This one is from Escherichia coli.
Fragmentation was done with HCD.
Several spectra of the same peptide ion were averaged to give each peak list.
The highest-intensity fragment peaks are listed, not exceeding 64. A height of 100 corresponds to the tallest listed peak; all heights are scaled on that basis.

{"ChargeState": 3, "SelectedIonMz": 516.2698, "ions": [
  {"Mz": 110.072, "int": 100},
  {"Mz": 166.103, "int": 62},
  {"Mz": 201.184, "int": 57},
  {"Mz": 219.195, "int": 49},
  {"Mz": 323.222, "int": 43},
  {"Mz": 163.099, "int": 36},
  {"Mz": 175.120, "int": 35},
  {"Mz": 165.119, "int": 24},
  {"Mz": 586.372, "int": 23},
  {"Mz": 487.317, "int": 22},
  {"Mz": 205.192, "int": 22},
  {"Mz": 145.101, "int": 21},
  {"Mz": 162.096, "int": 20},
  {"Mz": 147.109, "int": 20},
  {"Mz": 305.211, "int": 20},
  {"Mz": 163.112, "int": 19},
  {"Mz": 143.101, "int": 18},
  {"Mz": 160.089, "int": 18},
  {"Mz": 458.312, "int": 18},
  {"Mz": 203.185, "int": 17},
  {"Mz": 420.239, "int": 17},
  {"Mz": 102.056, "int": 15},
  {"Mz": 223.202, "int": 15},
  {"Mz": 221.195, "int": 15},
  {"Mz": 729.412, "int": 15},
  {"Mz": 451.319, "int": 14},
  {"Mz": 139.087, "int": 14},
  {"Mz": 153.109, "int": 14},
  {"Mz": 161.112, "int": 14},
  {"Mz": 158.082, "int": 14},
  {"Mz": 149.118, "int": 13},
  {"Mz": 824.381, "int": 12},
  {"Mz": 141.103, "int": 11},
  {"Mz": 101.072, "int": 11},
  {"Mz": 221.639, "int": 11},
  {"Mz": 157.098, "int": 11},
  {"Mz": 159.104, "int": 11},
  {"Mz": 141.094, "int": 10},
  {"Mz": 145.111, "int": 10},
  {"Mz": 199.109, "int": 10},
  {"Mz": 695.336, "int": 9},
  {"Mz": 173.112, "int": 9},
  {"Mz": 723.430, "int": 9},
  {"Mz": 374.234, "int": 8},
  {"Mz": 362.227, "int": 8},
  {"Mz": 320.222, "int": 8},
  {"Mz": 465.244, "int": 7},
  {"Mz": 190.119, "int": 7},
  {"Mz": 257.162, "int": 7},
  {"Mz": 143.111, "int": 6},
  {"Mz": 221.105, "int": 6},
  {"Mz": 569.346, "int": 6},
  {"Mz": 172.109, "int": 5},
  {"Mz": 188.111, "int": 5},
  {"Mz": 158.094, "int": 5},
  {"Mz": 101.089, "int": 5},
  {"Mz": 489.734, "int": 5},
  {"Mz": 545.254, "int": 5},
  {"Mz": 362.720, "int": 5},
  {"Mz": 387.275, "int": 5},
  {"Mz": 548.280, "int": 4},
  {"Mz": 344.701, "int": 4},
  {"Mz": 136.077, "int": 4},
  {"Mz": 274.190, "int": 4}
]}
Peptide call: (+304.21)-C(+57.02)TEEHQAIVR
Reliability: 99%
PTMs: an iTRAQ 8-plex tag on the N-terminus and carbamidomethylation on C1 | Elemental formula: C57[13C]7H107N20[15N]O21S | Monoisotopic mass: 1545.7876 Da | Protein: Uncharacterized protein YggL (yggL, P38521)
Fragment annotation: 101.07 (immonium Q), 102.06 (immonium E), 110.07 (immonium H), 158.09 (y1-NH3), 175.12 (y1), 257.16 (y2-NH3), 274.19 (y2), 305.21 (intact tag), 387.28 (y3), 458.31 (y4), 465.24 (b1), 545.25 (b6++), 548.28 (b2-H2O), 569.35 (y5-NH3), 586.37 (y5), 695.34 (b3), 723.43 (y6), 824.38 (b4)